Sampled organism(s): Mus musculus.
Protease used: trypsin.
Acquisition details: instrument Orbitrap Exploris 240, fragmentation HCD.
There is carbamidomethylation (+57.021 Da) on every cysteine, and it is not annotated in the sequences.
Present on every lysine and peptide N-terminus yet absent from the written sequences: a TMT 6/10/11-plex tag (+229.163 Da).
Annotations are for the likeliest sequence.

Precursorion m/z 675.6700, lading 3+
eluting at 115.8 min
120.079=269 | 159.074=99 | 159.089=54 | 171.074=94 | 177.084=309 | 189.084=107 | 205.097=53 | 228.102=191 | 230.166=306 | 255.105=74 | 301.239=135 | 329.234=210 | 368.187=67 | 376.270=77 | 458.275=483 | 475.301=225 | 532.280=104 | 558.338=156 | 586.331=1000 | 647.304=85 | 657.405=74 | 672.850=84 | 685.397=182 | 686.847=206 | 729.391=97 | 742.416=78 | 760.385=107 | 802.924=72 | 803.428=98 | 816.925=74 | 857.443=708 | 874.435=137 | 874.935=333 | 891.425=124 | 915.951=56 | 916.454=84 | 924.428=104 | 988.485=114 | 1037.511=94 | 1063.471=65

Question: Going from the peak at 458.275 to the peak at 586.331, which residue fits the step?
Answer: For a gap of 128.056, the match is glutamine (Q), with residue mass 128.059.

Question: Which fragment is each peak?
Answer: 177.084: y2 +SA, 924.428: y8, 1037.511: y9 +I, 329.234: b1 +V, 458.275: b2 +E, 586.331: b3 +Q, 685.397: b4 +V, 742.416: b5 +G, 857.443: b6 +D, 988.485: b7 +M, 686.847: b10++ +IDR, 816.925: b12++ +LF, 874.435: b13++ +D, 159.074: y2-H2O, 915.951: b14-H2O++, 301.239: a1, 558.338: a3, 657.405: a4, 171.074: int. TS-H2O, 189.084: int. TS, 532.280: int. DRLF, 120.079: immonium F, 230.166: cleaved tag, 916.454: b14-H2O++ isotope

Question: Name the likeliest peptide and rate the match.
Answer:
1. VEQVGDMIDRLFDTSA 0.99

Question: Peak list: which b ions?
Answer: b1, b2, b3, b4, b5, b6, b7, b10, b12 and b13.

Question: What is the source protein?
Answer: Exocyst complex component 7 (Exoc7, O35250), residues 682 to 697 (shared; other genes: 1).

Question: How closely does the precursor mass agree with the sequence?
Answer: The computed m/z is 675.6769; the error is therefore -10.2 ppm.

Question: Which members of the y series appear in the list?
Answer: y2, y8 and y9.